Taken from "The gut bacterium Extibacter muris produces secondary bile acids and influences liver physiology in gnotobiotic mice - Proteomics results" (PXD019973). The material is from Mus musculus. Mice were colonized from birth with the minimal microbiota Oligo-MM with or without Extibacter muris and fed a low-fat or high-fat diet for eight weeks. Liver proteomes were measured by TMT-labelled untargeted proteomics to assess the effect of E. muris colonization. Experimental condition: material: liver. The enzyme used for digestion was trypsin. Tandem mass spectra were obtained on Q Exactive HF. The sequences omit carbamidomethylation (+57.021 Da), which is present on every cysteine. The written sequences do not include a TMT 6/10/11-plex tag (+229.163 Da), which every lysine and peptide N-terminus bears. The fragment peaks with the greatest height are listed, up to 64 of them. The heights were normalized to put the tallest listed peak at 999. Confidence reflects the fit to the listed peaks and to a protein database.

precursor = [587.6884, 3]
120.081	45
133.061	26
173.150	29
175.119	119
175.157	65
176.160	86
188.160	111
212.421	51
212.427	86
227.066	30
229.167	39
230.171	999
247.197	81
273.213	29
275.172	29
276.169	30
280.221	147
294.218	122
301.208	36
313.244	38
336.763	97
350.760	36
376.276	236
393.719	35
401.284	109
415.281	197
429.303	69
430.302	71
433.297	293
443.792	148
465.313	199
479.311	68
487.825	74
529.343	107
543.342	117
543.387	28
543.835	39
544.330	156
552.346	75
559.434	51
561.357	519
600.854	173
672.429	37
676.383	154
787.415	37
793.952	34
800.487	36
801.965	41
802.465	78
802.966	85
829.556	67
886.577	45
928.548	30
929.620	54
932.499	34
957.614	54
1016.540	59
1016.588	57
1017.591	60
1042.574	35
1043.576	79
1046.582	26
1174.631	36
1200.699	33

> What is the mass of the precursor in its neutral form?
1760.043 Da [(m/z − 1.00728) × 3].

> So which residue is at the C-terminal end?
The residue is lysine (K).

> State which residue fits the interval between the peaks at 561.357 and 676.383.
The distance between the peaks is 115.026, which fits the residue mass of asparagine (N) with deamidation, 115.027.

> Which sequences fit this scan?
* KIEGAQN(+0.98)QGK: 99%

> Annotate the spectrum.
376.28  y1
433.30  y2
561.36  y3
676.38  y4
932.50  y7
1174.63  y9
294.22  b1^2
350.76  b2^2
829.56  b3
415.28  b3^2
886.58  b4
443.79  b4^2
957.61  b5
479.31  b5^2
543.34  b6^2
1200.70  b7
600.85  b7^2
544.33  y3-NH3
787.42  y5-NH3
559.43  a1
929.62  a5
230.17  whole tag

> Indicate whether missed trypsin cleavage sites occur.
1, on the C-terminal side of K1.

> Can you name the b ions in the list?
b1, b2, b3, b4, b5, b6 and b7.

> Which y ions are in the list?
y1, y2, y3, y4, y7 and y9.

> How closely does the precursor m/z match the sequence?
Computed m/z 587.6873, giving +1.9 ppm error.